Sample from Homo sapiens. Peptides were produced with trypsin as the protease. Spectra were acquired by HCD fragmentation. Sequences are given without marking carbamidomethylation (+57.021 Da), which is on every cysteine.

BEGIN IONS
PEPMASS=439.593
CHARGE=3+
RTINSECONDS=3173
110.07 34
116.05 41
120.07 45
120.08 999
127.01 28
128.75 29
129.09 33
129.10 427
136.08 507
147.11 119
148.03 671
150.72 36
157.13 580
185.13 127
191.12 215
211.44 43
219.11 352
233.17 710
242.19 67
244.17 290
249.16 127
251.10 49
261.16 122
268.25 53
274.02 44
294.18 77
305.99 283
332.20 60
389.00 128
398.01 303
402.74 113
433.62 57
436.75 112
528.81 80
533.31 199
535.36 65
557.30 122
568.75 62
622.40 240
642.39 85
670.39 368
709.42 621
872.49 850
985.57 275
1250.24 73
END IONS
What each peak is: imm F at 120.08, y1-H2O at 129.10, imm Y at 136.08, y1 at 147.11, int. AL-CO at 157.13, int. AL at 185.13, int. FA-CO at 191.12, int. FA at 219.11, a2 at 233.17, int. LK at 242.19, int. YS at 251.10, b2 at 261.16, y2 at 294.18, b3 at 332.20, y7++ at 436.75, y9++ at 528.81, y4 at 535.36, y5 at 622.40, y6 at 709.42, y7 at 872.49, y8 at 985.57
Interpretation: IFALYSSLKFK, probability 99%
Modified residues: none
Formula: C66H101N13O15
Intensity explained: 67%
Bond coverage: 8 of 10
Protein: Inactive phospholipase D5 (PLD5, Q8N7P1)
Protein positions: 266-276
Organism: Homo sapiens